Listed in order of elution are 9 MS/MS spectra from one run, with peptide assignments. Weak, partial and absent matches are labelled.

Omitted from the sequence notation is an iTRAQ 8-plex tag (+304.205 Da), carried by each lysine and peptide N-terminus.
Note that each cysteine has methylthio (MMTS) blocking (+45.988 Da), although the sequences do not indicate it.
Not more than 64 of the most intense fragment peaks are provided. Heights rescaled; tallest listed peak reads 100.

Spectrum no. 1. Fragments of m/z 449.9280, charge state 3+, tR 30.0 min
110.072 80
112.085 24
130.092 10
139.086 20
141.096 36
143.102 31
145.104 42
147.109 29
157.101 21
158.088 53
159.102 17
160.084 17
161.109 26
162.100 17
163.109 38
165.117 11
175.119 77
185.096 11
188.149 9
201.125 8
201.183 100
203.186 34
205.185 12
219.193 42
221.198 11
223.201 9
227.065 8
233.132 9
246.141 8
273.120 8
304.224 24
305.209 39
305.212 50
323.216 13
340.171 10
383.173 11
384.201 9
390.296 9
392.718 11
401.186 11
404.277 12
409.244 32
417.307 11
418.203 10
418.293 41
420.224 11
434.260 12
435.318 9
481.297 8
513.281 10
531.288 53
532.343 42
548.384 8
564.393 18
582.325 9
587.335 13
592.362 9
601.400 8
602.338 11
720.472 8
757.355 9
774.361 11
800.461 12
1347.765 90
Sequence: LRQDLQDR (70%)
Precursor neutral mass: 1346.762 Da
Identified fragments:
175.119 → y1
418.203 → y3
531.288 → y4
774.361 → y6
418.293 → b1
409.244 → b4++
587.335 → b7++
273.120 → y2-NH3
513.281 → y4-H2O
757.355 → y6-NH3
800.461 → b4-NH3
390.296 → a1
1347.765 → prec
112.085 → imm(R-NH3)
305.212 → tag ion

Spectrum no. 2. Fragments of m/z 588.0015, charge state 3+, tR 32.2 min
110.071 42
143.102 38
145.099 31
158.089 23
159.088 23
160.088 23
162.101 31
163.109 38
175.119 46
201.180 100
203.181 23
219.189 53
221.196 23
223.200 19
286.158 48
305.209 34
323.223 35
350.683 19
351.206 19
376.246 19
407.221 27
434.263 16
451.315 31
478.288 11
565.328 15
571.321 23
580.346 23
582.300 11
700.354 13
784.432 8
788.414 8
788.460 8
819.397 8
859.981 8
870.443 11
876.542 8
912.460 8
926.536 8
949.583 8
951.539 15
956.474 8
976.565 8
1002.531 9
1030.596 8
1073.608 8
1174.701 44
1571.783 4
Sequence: EHELLEQQK (98%)
Bonds covered: 6 of 8 | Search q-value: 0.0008 | Source protein: Splicing factor 3B subunit 2 (SF3B2, Q13435) | Residues: 174-182 | Precursor neutral mass: 1760.983 Da
Identified fragments:
451.315 → y1
434.263 → b1
571.321 → b2
286.158 → b2++
700.354 → b3
350.683 → b3++
407.221 → b4++
926.536 → b5
110.071 → imm(H)

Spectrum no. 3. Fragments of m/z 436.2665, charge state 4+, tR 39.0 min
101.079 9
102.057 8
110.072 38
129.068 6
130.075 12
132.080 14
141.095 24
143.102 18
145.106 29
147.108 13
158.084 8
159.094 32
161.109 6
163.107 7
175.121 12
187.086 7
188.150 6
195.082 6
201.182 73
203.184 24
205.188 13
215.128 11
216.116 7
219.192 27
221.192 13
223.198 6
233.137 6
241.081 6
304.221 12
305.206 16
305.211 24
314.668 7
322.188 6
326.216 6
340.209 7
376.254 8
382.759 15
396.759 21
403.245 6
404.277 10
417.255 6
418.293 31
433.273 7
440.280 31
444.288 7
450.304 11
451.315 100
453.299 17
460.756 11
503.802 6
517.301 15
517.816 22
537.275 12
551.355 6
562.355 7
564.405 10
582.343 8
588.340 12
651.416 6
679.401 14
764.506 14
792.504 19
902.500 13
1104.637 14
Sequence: RAFLIEEQK (99%)
Bonds covered: 6 of 8 | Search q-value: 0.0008 | Source protein: Large ribosomal subunit protein eL34 (RPL34, P49207) | Residues: 93-101 | Precursor neutral mass: 1741.037 Da
Identified fragments:
451.315 → y1
340.209 → b3++
792.504 → b4
396.759 → b4++
453.299 → b5++
517.816 → b6++
582.343 → b7++
562.355 → y2-NH3
444.288 → b5-H2O++
651.416 → a3
764.506 → a4
305.211 → tag ion

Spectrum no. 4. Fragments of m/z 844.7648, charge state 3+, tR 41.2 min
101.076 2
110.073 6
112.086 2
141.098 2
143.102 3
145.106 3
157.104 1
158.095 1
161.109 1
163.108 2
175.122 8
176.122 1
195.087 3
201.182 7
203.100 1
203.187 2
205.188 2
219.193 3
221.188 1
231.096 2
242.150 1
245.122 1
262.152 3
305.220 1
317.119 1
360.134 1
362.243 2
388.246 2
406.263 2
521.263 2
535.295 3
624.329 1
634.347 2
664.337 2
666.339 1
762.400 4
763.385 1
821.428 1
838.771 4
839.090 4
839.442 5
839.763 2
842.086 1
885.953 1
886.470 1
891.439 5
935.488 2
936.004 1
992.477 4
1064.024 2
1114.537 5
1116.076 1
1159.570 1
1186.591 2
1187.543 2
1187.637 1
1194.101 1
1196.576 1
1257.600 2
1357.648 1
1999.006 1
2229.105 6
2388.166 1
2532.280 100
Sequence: TEELNREVAGHTEQLQMSR (99%)
Bonds covered: 9 of 18 | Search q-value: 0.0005 | Source protein: Keratin, type I cytoskeletal 19 (KRT19, P08727) | Residues: 275-293 | Precursor neutral mass: 2531.273 Da
Identified fragments:
175.122 → y1
262.152 → y2
762.400 → y6
891.439 → y7
992.477 → y8
1257.600 → y11
1064.024 → y18++
406.263 → b1
535.295 → b2
664.337 → b3
821.428 → b12++
885.953 → b13++
158.095 → y1-NH3
245.122 → y2-NH3
1159.570 → b7-NH3
838.771 → prec-H2O+++
839.090 → prec-NH3+++
2532.280 → prec
110.073 → imm(H)
112.086 → imm(R-NH3)

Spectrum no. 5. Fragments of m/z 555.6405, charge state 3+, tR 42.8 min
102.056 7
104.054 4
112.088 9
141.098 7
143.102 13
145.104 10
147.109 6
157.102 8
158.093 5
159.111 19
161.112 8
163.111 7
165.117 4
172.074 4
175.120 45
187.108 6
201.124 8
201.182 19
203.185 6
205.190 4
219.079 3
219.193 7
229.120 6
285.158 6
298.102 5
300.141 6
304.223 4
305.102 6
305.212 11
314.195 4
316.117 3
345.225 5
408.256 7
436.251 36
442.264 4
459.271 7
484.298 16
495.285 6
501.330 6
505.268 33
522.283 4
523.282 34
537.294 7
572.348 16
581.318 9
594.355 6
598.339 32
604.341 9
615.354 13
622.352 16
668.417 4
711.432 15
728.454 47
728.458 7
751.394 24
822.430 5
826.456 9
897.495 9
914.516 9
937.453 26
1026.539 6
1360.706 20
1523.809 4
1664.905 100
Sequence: MSVEADINGLRR (99%)
Bonds covered: 8 of 11 | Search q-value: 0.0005 | Precursor neutral mass: 1663.900 Da
Identified fragments:
175.120 → y1
501.330 → y4
728.454 → y6
914.516 → y8
522.283 → y9++
436.251 → b1
523.282 → b2
622.352 → b3
751.394 → b4
822.430 → b5
937.453 → b6
158.093 → y1-NH3
314.195 → y2-NH3
484.298 → y4-NH3
598.339 → y5-NH3
711.432 → y6-NH3
826.456 → y7-NH3
897.495 → y8-NH3
1026.539 → y9-NH3
505.268 → b2-H2O
604.341 → b3-H2O
408.256 → a1
495.285 → a2
594.355 → a3
1664.905 → prec
159.111 → int SV-CO
187.108 → int SV
102.056 → imm(E)
104.054 → imm(M)
112.088 → imm(R-NH3)
305.212 → tag ion

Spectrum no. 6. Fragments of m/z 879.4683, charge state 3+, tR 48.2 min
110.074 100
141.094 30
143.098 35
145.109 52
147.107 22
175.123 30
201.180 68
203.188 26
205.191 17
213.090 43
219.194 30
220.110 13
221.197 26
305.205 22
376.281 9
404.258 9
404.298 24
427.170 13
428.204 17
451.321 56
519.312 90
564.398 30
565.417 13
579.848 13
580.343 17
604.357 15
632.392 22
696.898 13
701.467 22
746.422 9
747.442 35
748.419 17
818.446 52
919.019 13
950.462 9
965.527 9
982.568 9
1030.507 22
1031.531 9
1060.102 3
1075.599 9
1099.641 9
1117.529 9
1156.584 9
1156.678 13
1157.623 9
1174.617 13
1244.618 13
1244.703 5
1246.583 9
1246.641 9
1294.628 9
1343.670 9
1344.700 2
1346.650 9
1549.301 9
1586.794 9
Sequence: VDIDAPDVDVHGPDWHLK (90%)
Bonds covered: 8 of 17 | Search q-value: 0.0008 | Source protein: Neuroblast differentiation-associated protein AHNAK (AHNAK, Q09666) | Precursor neutral mass: 2635.383 Da
Identified fragments:
451.321 → y1
564.398 → y2
701.467 → y3
1099.641 → y6
696.898 → y9++
519.312 → b2
632.392 → b3
818.446 → b5
1244.618 → b9
376.281 → a1
110.074 → imm(H)

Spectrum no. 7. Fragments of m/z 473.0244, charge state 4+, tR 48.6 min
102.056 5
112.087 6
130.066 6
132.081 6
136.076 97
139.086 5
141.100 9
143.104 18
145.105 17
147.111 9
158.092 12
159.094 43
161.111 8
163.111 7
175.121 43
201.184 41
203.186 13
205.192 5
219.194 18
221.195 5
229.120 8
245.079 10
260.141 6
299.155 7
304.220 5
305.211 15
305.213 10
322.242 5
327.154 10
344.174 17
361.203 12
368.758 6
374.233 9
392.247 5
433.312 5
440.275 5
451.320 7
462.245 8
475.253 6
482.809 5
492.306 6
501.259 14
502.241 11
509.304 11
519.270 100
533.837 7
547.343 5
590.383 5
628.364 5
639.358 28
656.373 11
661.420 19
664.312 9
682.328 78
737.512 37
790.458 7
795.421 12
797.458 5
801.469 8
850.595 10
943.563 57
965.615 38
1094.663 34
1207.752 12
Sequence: KLDELYGTWR (99%)
Bonds covered: 9 of 9 | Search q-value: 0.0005 | Source protein: Large ribosomal subunit protein uL4 (RPL4, P36578) | Residues: 259-268 | Precursor neutral mass: 1888.068 Da
Identified fragments:
175.121 → y1
361.203 → y2
462.245 → y3
519.270 → y4
260.141 → y4++
682.328 → y5
795.421 → y6
737.512 → b1
850.595 → b2
965.615 → b3
1094.663 → b4
1207.752 → b5
158.092 → y1-NH3
344.174 → y2-NH3
501.259 → y4-H2O
502.241 → y4-NH3
664.312 → y5-H2O
229.120 → int LD
245.079 → int DE
102.056 → imm(E)
112.087 → imm(R-NH3)
136.076 → imm(Y)
159.094 → imm(W)
305.213 → tag ion

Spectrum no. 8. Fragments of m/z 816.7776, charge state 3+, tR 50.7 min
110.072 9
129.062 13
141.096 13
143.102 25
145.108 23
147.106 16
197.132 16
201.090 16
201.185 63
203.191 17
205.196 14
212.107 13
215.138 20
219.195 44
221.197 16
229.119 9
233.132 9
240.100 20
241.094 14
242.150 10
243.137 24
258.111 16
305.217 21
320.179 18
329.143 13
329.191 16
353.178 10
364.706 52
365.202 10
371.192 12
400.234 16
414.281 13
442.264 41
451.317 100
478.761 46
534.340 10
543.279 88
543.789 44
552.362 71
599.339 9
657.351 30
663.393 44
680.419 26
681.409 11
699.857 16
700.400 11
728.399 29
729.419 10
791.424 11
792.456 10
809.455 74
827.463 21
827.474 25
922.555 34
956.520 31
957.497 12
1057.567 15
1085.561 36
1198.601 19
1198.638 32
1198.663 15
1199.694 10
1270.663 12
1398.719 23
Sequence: HSQAVEELAEQLEQTK (99%)
Bonds covered: 13 of 15 | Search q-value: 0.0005 | Source protein: Myosin-9 (MYH9, P35579) | Residues: 1194-1209 | Precursor neutral mass: 2447.311 Da
Identified fragments:
451.317 → y1
552.362 → y2
680.419 → y3
809.455 → y4
922.555 → y5
442.264 → b1
657.351 → b3
329.191 → b3++
728.399 → b4
364.706 → b4++
827.463 → b5
956.520 → b6
478.761 → b6++
1085.561 → b7
543.279 → b7++
1198.638 → b8
1398.719 → b10
699.857 → b10++
663.393 → y3-NH3
792.456 → y4-NH3
320.179 → b3-H2O++
414.281 → a1
700.400 → a4
229.119 → int VE
242.150 → int QL
329.143 → int AEQ
371.192 → int EQL
110.072 → imm(H)

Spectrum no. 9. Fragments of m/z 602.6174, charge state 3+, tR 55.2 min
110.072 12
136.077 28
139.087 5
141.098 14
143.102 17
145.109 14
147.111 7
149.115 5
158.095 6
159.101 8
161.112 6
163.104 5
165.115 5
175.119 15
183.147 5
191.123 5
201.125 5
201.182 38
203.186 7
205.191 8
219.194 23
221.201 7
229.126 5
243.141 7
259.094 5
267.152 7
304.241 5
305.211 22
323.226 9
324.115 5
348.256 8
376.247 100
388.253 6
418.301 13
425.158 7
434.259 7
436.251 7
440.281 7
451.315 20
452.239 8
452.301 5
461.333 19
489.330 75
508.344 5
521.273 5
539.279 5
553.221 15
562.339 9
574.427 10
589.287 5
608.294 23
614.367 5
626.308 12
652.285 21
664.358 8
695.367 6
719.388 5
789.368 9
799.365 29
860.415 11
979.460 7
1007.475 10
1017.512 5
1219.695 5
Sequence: M(ox)SSYAFFVQTCR (99%)
Bonds covered: 10 of 11 | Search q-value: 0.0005 | Precursor neutral mass: 1804.830 Da
Identified fragments:
175.119 → y1
324.115 → y2
425.158 → y3
553.221 → y4
652.285 → y5
799.365 → y6
539.279 → b2
626.308 → b3
789.368 → b4
860.415 → b5
1007.475 → b6
158.095 → y1-NH3
521.273 → b2-H2O
608.294 → b3-H2O
136.077 → imm(Y)
305.211 → tag ion

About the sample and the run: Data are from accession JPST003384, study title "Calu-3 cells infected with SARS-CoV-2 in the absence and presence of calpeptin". The sample analysed here came from Homo sapiens. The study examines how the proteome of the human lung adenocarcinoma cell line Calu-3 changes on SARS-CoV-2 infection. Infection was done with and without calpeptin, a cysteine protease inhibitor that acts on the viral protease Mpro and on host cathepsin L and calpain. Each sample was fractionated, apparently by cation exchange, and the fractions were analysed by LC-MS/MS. Experimental condition: strain: Calu-3; material: cells. Cleavage enzyme: trypsin. Recorded on TripleTOF 5600.